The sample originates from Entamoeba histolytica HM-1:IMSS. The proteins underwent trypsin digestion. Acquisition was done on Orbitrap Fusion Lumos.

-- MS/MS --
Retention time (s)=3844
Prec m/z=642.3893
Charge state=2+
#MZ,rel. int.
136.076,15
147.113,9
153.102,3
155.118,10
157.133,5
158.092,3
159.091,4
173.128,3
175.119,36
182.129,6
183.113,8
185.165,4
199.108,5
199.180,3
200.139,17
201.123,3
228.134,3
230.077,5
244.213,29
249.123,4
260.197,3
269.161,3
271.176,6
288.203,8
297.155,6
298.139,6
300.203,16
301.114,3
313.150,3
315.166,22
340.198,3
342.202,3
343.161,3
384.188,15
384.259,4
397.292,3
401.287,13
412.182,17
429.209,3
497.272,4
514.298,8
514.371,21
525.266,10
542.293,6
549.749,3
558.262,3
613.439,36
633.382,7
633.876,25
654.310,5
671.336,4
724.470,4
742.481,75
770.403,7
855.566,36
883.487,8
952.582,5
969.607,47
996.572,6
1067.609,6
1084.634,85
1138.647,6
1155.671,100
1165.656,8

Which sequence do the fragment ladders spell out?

In neutral form, the 2+ precursor at m/z 642.3893 has a mass of 1282.764 Da.

y-ion series, C-terminus onward, starting at 19.018 (water plus a proton):
y1 175.119: +156.101 = R
y2 288.203: +113.084 = L/I
y3 401.287: +113.084 = L/I
y4 514.371: +113.084 = L/I
y5 613.439: +99.068 = V
y6 742.481: +129.042 = E
y7 855.566: +113.085 = L/I
y8 969.607: +114.041 = N
y9 1084.634: +115.027 = D
y10 1155.671: +71.037 = A
Final y -> MH+: 128.10 = K

The b series is read from the N-terminus and starts from a proton (1.007):
b2 200.139: +199.132 = maybe A + K; order not shown
b3 315.166: +115.027 = D
b4 429.209: +114.043 = N
b5 542.293: +113.084 = L/I
b6 671.336: +129.043 = E
b7 770.403: +99.067 = V
b8 883.487: +113.084 = L/I
b9 996.572: +113.085 = L/I
Delta mass, final b ion to full peptide (MH+ minus water): 269.19 = maybe L/I + R; order not shown

The sequence assigned to this spectrum is KADNLEVILLR, and its computed mass is 1282.761 Da. The ladders do not distinguish L from I.

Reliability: 99%
Annotation:
  158.092 y1-NH3
  175.119 y1
  182.129 b2-H2O
  183.113 b2-NH3
  200.139 b2
  228.134 int NL
  230.077 int DN
  271.176 y2-NH3
  288.203 y2
  297.155 b3-H2O
  298.139 b3-NH3
  301.114 int ADN
  315.166 b3
  342.202 int LEV
  343.161 int DNL
  384.259 y3-NH3
  401.287 y3
  412.182 b4-NH3
  429.209 b4
  514.298 a5
  514.371 y4
  525.266 b5-NH3
  542.293 b5
  613.439 y5
  633.382 precursor-H2O++
  633.876 precursor-NH3++
  654.310 b6-NH3
  671.336 b6
  724.470 y6-H2O
  742.481 y6
  770.403 b7
  855.566 y7
  883.487 b8
  952.582 y8-NH3
  969.607 y8
  996.572 b9
  1067.609 y9-NH3
  1084.634 y9
  1138.647 y10-NH3
  1155.671 y10